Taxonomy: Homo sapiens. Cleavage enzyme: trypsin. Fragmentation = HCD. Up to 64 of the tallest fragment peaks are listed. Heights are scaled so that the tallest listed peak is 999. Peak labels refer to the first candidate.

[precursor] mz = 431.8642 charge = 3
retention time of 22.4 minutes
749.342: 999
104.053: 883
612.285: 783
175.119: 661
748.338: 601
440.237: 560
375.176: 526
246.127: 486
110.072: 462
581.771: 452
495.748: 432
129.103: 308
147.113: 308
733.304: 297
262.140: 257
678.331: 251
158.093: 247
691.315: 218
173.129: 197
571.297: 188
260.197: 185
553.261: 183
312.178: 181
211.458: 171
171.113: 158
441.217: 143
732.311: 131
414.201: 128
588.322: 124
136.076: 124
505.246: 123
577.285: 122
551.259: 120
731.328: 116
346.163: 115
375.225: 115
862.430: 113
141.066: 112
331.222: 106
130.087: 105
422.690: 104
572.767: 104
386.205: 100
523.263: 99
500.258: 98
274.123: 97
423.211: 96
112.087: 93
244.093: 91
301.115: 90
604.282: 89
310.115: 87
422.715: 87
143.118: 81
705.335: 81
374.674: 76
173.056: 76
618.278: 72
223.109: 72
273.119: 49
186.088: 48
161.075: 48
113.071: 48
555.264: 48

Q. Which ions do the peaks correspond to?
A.
y1: 175.12
y3: 440.24
y4: 555.26
y5: 612.29
y6: 749.34
y6^2+: 375.18
y7: 862.43
y9^2+: 495.75
y10^2+: 553.26
y11^2+: 581.77
y1-NH3: 158.09
y3-NH3: 423.21
y6-H2O: 731.33
y7-H2O^2+: 422.72
y11-H2O^2+: 572.77
a2: 161.08
int GN[Deamidated]: 173.06
int N[Deamidated]GA: 244.09
int GN[Deamidated]GA: 301.12
int HGD: 310.12
immonium M: 104.05
immonium H: 110.07
immonium R-NH3: 112.09

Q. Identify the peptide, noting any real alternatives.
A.
- MGN[Deamidated]GALHGDHQR [99%]

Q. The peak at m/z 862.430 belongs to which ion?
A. m/z: 862.430 | Ion: y7 | Description: the last 7 residues (LHGDHQR), charge 1+

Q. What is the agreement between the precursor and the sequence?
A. Calculated m/z 431.8633 implies an error of +2.1 ppm.

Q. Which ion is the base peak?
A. The peak at m/z 749.342 is assigned to y6, which represents the last 6 residues (HGDHQR), charge 1+.

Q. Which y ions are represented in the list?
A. y1, y3, y4, y5, y6, y7, y9, y10 and y11.